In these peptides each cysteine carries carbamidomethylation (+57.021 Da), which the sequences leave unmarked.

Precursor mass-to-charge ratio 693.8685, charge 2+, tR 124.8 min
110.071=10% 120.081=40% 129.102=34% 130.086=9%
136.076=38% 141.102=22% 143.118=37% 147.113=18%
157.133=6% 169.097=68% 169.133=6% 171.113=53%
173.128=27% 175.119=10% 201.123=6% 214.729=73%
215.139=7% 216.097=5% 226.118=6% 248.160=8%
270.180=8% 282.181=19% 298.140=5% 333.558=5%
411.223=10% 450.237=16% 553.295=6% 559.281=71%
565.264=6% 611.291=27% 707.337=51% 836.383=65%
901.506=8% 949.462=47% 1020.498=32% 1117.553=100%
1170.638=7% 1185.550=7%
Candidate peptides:
1. GLVPAIEAADAMTK | confident
PTMs: none
Error: -0.0 ppm
Matched intensity: 70%
Bond coverage: 10 of 13
Observed mass: 1385.722 Da
Peak annotations: 147.113 is y1, 248.160 is y2, 450.237 is y4, 565.264 is y5, 707.337 is y7, 836.383 is y8, 949.462 is y9, 1020.498 is y10, 1117.553 is y11, 559.281 is y11^2, 171.113 is b2, 270.180 is b3, 129.102 is y1-H2O, 130.086 is y1-NH3, 143.118 is a2, 141.102 is internal-PA-CO, 169.097 is internal-PA, 282.181 is internal-PAI, 411.223 is internal-PAIE, 553.295 is internal-PAIEAA

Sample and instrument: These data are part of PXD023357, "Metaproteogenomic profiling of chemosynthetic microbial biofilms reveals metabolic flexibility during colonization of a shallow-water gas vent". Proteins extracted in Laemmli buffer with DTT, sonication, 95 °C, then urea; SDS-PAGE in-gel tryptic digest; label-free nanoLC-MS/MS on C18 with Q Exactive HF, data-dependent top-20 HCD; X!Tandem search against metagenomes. Protein digestion was performed with trypsin.